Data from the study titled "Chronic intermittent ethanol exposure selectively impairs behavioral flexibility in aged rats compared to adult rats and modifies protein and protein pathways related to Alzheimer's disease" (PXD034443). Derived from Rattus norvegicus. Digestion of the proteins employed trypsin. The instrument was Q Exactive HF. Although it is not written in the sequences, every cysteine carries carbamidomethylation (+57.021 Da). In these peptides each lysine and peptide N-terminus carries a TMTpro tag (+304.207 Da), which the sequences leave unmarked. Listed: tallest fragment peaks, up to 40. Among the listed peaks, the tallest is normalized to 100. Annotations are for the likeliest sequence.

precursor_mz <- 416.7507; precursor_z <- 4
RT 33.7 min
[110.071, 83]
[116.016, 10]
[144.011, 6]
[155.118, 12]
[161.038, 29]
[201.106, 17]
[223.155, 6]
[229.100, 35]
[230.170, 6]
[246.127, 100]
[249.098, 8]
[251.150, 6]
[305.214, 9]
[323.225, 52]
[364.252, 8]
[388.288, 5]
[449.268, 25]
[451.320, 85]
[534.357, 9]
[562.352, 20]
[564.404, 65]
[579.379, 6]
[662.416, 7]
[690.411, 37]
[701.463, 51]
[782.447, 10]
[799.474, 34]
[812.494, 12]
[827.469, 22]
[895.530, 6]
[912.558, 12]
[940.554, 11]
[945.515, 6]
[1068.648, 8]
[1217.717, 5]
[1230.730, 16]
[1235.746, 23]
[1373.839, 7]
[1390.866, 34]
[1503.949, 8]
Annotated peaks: y1 = 451.320; y2 = 564.404; y3 = 701.463; y4-17 = 812.494; y7-18 = 1068.648; b6-18 = 945.515; Imm-H = 110.071; tag ion = 305.214
Candidate: CLGSIQHLK, probability 40%; alternatively CIGSIQHLK, probability 40%; alternatively CIGSLQHIK, probability 5%
Measured neutral mass: 1662.974 Da